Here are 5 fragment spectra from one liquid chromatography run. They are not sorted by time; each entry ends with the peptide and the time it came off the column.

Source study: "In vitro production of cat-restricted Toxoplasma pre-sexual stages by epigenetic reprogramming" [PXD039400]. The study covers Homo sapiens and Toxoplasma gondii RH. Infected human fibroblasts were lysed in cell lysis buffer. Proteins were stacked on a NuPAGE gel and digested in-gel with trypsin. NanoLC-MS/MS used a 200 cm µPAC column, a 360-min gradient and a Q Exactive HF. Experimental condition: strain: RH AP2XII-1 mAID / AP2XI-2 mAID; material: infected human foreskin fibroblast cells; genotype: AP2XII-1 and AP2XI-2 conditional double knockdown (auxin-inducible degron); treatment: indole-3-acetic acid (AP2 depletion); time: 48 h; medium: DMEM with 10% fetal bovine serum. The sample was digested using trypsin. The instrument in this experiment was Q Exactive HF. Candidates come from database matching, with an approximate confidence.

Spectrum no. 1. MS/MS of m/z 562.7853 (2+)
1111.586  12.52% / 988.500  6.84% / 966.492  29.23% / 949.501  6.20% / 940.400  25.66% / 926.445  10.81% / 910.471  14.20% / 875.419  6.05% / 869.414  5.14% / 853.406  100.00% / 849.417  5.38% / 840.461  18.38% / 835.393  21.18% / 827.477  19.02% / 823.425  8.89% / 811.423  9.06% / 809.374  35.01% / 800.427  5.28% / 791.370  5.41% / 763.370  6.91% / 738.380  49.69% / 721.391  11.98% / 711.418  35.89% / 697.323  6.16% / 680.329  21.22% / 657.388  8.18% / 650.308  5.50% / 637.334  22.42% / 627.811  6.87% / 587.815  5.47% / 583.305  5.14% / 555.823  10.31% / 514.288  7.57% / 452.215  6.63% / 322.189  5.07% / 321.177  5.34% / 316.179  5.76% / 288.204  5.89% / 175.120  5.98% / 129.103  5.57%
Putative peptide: SAIDTSVEFR
Estimated probability: 0.99
Alternatives: none
Annotated peaks: 175.120 y1 | 322.189 y2 | 637.334 y5 | 738.380 y6 | 835.393 y7-H2O | 853.406 y7 | 966.492 y8
Recorded at 66.6 min

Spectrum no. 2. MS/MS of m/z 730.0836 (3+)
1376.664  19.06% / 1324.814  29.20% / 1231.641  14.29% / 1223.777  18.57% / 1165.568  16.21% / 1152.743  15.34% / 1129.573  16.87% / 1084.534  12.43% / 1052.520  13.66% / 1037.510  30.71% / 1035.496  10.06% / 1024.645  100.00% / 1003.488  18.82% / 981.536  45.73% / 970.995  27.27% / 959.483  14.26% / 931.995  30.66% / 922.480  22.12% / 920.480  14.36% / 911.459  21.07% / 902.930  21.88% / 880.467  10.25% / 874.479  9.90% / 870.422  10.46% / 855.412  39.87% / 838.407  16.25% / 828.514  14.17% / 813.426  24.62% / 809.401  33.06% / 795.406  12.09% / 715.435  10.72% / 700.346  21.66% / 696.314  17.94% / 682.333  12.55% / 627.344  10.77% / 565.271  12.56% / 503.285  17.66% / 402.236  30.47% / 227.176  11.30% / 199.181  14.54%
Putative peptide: LLVDEYMTAKPVLLVTPTGK
Estimated probability: 0.99
Alternatives: none
Annotated peaks: 199.181 a2 | 227.176 b2 | 402.236 y4 | 503.285 y5 | 715.435 y7 | 828.514 y8 | 874.479 y16(2+) | 931.995 y17(2+) | 981.536 y18(2+) | 1024.645 y10 | 1152.743 y11 | 1223.777 y12 | 1324.814 y13
Recorded at 217.3 min

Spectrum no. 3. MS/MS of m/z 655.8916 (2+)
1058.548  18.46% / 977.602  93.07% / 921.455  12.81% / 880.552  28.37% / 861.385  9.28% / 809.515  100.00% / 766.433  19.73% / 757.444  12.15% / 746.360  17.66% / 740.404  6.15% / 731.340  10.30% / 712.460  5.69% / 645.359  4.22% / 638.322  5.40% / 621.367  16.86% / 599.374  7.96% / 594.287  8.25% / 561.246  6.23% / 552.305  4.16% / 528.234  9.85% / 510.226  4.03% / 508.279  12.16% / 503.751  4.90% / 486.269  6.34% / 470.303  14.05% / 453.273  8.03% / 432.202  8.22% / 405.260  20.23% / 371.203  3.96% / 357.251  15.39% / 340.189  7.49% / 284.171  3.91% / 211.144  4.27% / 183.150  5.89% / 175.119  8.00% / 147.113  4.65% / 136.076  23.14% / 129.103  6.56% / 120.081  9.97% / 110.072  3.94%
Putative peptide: LGYPAPLELPIK
Estimated probability: 0.99
Alternatives: none
Annotated peaks: 129.103 y1-H2O | 136.076 Y immonium | 147.113 y1 | 183.150 int PL-CO | 211.144 int PL | 340.189 int PLE | 357.251 y3 | 405.260 y7(2+) | 453.273 int PLEL | 508.279 int PAPLE | 599.374 y5 | 712.460 y6 | 809.515 y7 | 880.552 y8 | 977.602 y9
Recorded at 191.6 min

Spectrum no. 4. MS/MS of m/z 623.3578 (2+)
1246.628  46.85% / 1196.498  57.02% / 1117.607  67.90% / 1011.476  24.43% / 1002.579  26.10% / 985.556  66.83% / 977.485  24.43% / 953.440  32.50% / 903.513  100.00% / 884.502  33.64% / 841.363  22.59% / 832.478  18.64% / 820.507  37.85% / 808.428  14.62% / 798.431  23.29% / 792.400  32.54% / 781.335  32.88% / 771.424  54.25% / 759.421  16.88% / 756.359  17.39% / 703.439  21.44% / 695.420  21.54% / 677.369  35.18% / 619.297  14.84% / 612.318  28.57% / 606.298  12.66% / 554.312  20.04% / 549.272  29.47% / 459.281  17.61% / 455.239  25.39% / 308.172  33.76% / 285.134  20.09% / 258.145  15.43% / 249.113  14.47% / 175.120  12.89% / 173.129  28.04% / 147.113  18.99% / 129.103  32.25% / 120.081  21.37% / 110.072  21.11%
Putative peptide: KDVAELTASALK
Estimated probability: 0.99
Alternatives: none
Annotated peaks: 129.103 y1-H2O | 147.113 y1 | 703.439 y7 | 832.478 y8 | 903.513 y9 | 985.556 y10-NH3 | 1002.579 y10 | 1117.607 y11
Recorded at 66.5 min

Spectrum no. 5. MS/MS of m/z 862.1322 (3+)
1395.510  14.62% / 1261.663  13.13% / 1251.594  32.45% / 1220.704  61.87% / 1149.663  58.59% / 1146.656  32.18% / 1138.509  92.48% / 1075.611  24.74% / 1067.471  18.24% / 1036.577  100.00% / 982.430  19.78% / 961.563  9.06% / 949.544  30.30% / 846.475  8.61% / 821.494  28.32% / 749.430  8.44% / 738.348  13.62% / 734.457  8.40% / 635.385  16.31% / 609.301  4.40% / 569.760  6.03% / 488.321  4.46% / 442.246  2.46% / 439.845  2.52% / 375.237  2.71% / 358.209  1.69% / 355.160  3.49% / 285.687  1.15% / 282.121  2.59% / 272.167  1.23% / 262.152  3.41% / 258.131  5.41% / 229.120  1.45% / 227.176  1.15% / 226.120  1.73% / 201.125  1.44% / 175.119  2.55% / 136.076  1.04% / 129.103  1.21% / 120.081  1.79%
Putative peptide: AEAETQHASAAALLALSQSVFLLSR
Estimated probability: 0.99
Alternatives: none
Annotated peaks: 120.081 F immonium | 175.119 y1 | 201.125 int LS | 227.176 int LL | 262.152 y2 | 358.209 y3-NH3 | 375.237 y3 | 488.321 y4 | 569.760 b12(2+) | 635.385 y5 | 734.457 y6 | 821.494 y7 | 949.544 y8 | 1036.577 y9 | 1067.471 b11 | 1138.509 b12 | 1149.663 y10 | 1220.704 y11 | 1251.594 b13
Recorded at 346.1 min